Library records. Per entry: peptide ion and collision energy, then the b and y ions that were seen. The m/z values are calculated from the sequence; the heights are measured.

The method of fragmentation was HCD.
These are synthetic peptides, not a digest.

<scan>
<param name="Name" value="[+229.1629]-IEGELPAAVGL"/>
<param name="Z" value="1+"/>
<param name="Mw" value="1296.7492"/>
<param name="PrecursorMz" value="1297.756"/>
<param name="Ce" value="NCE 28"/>
<mz_array>343.254 472.297 527.319 529.318 640.403 658.361 771.445 868.498 939.535 955.509 1010.572 1109.640 1166.662</mz_array>
<intensity_array>7 13 14 3 4 38 100 5 19 2 35 50 8</intensity_array>
<ann>"b1+" "b2+" "y6+" "b3+" "y7+" "b4+" "b5+" "b6+" "b7+" "y10+" "b8+" "b9+" "b10+"</ann>
</scan>

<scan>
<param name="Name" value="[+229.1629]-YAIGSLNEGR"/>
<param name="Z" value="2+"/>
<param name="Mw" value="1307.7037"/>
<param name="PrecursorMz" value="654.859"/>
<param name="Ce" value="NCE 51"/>
<mz_array>175.119 232.140 361.183 393.234 464.271 475.226 577.355 588.310 634.376 675.342 721.408 732.363 845.448 916.485</mz_array>
<intensity_array>54 67 7 100 100 6 29 3 46 2 23 5 3 4</intensity_array>
<ann>"y1+" "y2+" "y3+" "b1+" "b2+" "y4+" "b3+" "y5+" "b4+" "y6+" "b5+" "y7+" "y8+" "y9+"</ann>
</scan>

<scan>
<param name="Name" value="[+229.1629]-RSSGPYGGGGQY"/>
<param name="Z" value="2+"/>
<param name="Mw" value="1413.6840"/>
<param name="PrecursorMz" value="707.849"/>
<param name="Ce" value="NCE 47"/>
<mz_array>182.081 386.271 439.240 467.751 496.262 524.772 553.283 560.335 617.357 714.410 877.473 934.494 991.516 1048.537 1105.559</mz_array>
<intensity_array>100 34 24 45 82 39 15 23 45 16 19 19 21 50 27</intensity_array>
<ann>"y1+" "b1+" "b6++" "b7++" "b8++" "b9++" "b10++" "b3+" "b4+" "b5+" "b6+" "b7+" "b8+" "b9+" "b10+"</ann>
</scan>

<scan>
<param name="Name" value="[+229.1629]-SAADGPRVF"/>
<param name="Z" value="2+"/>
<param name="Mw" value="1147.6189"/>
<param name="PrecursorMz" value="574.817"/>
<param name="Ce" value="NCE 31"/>
<mz_array>442.743 459.276 492.277 574.303 575.330 631.325</mz_array>
<intensity_array>4 2 1 36 100 2</intensity_array>
<ann>"b7++" "b3+" "b8++" "b4+" "y5+" "b5+"</ann>
</scan>

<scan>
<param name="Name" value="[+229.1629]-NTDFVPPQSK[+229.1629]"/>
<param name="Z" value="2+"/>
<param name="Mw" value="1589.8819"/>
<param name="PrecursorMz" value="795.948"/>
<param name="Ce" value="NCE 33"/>
<mz_array>344.213 376.276 393.240 445.261 463.308 560.288 591.366 688.419 707.356 785.472 806.425 884.540 903.477 1031.609 1146.636 1247.683</mz_array>
<intensity_array>9 7 7 4 8 39 4 13 34 100 52 5 2 5 1 1</intensity_array>
<ann>"b1+" "y1+" "y5++" "b2+" "y2+" "b3+" "y3+" "y4+" "b4+" "y5+" "b5+" "y6+" "b6+" "y7+" "y8+" "y9+"</ann>
</scan>

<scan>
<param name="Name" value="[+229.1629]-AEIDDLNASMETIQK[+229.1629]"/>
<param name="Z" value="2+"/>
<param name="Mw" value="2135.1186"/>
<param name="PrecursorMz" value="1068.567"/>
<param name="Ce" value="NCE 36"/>
<mz_array>301.207 376.276 430.250 504.334 543.334 617.418 658.361 718.466 773.388 847.509 886.472 978.549 1000.515 1065.581 1071.552 1136.618 1158.584 1250.661 1289.625 1363.745 1418.667 1478.772 1519.715 1593.799 1632.799 1706.883 1760.857 1835.926</mz_array>
<intensity_array>18 43 50 43 16 18 49 27 100 14 25 13 34 22 23 16 19 16 8 20 17 15 10 8 5 3 3 2</intensity_array>
<ann>"b1+" "y1+" "b2+" "y2+" "b3+" "y3+" "b4+" "y4+" "b5+" "y5+" "b6+" "y6+" "b7+" "y7+" "b8+" "y8+" "b9+" "y9+" "b10+" "y10+" "b11+" "y11+" "b12+" "y12+" "b13+" "y13+" "b14+" "y14+"</ann>
</scan>

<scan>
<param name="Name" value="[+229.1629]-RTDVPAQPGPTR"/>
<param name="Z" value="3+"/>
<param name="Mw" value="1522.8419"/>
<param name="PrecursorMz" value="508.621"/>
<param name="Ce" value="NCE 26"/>
<mz_array>175.119 264.150 301.677 351.211 399.737 412.225 435.256 499.285 527.294 675.372 823.442 922.510</mz_array>
<intensity_array>4 12 100 28 4 4 8 52 44 4 16 12</intensity_array>
<ann>"y1+" "y5++" "b3++" "b4++" "b5++" "y8++" "b6++" "b7++" "y5+" "b11++" "y8+" "y9+"</ann>
</scan>

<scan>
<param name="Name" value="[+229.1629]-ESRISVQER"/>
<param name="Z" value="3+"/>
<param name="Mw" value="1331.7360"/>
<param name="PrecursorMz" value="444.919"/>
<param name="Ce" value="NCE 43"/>
<mz_array>175.119 301.677 304.162 358.219 359.213 401.735 432.220 444.257 446.245 451.269 487.773 515.298 531.289 579.819 618.321 731.405 802.462</mz_array>
<intensity_array>100 22 9 4 24 24 27 4 15 12 27 16 19 10 48 19 2</intensity_array>
<ann>"y1+" "b3++" "y2+" "b4++" "b1+" "b5++" "y3+" "y7++" "b2+" "b6++" "y8++" "b7++" "y4+" "b8++" "y5+" "y6+" "b5+"</ann>
</scan>